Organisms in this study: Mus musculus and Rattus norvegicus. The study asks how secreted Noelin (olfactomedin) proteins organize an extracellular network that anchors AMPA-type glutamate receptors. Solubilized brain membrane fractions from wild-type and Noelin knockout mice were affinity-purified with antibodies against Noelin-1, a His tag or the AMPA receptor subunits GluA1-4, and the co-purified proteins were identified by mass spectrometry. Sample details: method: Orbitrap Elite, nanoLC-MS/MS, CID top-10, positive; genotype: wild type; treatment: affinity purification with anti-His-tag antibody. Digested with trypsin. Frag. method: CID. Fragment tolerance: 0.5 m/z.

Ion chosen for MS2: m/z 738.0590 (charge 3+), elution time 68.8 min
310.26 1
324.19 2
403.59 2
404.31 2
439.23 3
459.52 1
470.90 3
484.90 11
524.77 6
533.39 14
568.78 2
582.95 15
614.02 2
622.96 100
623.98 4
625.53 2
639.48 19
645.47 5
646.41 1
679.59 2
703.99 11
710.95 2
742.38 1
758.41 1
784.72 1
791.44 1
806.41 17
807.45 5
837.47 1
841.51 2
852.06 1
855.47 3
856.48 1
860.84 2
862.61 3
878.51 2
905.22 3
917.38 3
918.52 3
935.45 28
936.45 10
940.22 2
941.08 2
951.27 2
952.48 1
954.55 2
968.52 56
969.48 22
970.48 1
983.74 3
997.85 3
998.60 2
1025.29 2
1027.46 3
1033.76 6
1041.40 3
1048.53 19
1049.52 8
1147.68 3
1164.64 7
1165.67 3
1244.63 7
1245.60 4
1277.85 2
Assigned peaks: 806.41 [y7], 935.45 [y8 +E], 1048.53 [y9 +L], 1147.68 [y10 +V], 1244.63 [y11 +P], 622.96 [y11 2+], 862.61 [y15 2+], 983.74 [y17 2+ +EL], 855.47 [b7], 968.52 [b8 +I], 484.90 [b8 2+], 533.39 [b9 2+ +P], 1164.64 [b10 +V], 582.95 [b10 2+], 639.48 [b11 2+ +L], 703.99 [b12 2+ +E], 905.22 [b15 2+ +E[Dehydrated]YK], 1033.76 [b18 2+ +ADA], 917.38 [y8-H2O], 807.45 [y7 iso1], 856.48 [b7 iso1], 936.45 [y8 iso1], 969.48 [b8 iso1], 1049.52 [y9 iso1], 1165.67 [b10 iso1], 1245.60 [y11 iso1]
Proposed peptides:
1. MDELRPLIPVLEE[Dehydrated]YKADAK: 0.60
2. MDELRPLIPVLEEYKAD[Dehydrated]AK: 0.10
3. none of these: 0.30